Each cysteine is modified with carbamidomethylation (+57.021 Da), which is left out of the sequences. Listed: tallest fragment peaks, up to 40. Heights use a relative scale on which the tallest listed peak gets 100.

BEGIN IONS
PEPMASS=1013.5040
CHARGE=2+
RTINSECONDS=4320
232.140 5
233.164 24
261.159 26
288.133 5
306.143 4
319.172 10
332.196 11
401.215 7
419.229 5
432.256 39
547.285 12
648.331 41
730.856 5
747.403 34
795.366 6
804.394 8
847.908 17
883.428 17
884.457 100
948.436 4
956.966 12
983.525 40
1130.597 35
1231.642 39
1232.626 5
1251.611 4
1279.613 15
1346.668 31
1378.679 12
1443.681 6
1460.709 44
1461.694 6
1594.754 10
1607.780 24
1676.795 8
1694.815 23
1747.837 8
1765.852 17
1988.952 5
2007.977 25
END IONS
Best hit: IFASFNDTFVHVTDLSGR [99%]
PTMs: none
Intensity explained: 94%
Backbone bonds with an ion: 16 of 17
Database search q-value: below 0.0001
Protein match: 40S ribosomal protein S14 (SMACR_02109, A0A8S8ZK84)
Taxon: Sordaria macrospora
Neutral mass: 2024.993 Da
Residues the ladder does not order: G17-R18
Ions assigned:
mz,ion
232.140,y2+
233.164,a2+
261.159,b2+
288.133,int(FAS-H2O)
306.143,int(FAS)
319.172,y3+
332.196,b3+
401.215,b4-H2O+
419.229,b4+
432.256,y4+
547.285,y5+
648.331,y6+
730.856,y13++
747.403,y7+
795.366,b7+
804.394,y14++
847.908,y15++
883.428,y16++
884.457,y8+
956.966,y17++
983.525,y9+
1130.597,y10+
1231.642,y11+
1251.611,a11+
1279.613,b11+
1346.668,y12+
1378.679,b12+
1443.681,y13-NH3+
1460.709,y13+
1594.754,b14+
1607.780,y14+
1676.795,y15-H2O+
1694.815,y15+
1747.837,y16-H2O+
1765.852,y16+

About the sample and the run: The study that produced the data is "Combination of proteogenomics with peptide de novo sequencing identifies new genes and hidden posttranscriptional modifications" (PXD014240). Derived from Sordaria macrospora. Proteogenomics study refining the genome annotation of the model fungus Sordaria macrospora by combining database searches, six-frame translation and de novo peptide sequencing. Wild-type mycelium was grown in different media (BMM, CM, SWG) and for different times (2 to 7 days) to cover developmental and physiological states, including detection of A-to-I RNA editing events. Recorded for this sample: strain: R19027 (wild type); genotype: wild type; genome: PRJNA391581; material: mycelium; time: 7 days; medium: BMM liquid medium; method: trypsin digestion, pH 8. The digesting enzyme was trypsin.